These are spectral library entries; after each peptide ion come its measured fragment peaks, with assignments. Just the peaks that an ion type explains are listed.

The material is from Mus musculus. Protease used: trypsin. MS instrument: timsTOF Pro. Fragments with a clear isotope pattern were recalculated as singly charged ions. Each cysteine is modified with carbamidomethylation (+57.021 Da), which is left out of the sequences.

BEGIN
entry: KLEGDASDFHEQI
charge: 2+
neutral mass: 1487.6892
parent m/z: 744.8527
      m/z intensità assegnazione
-----------------------------
  371.229         6        b3
  526.259        12        y4
  542.234         6 b10-NH3²⁺
  614.308         2        b6
  701.350         3        b7
  816.375         8        b8
  875.398         2        y7
  963.441        11        b9
 1061.456         3        y9
 1100.498         3       b10
 1229.545        16       b11
 1247.531         2       y11
 1357.603        14       b12
 1360.610         4       y12
 1488.698       100      prec
END
Match confidence: 99%